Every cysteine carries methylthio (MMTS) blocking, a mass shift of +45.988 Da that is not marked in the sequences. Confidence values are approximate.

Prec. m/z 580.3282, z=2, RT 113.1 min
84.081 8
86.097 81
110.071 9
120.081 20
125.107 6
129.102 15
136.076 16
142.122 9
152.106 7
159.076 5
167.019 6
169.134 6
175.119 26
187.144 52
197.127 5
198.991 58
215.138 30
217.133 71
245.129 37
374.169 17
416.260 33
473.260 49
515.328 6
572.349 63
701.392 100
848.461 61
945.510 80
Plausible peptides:
  LTPFEGVGALR 0.99
Error: +1.8 ppm
Source protein: K(+)/H(+) antiporter 1 (KHA1, P40309)
Location: 563-573
Precursor neutral mass: 1158.642 Da
Peak identities:
175.119: y1
416.260: y4
515.328: y5
572.349: y6
701.392: y7
848.461: y8
945.510: y9
473.260: y9++
215.138: b2
197.127: b2-H2O
187.144: a2
217.133: PF-CO internal
245.129: PF internal
374.169: PFE internal
86.097: L/I immonium
120.081: F immonium

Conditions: Origin (species): Saccharomyces cerevisiae. Recorded for this sample: material: whole cell lysate, affinity pulldown eluate; medium: YPD; time: mid-exponential phase. Enzyme: trypsin. The measurements were made on Q Exactive.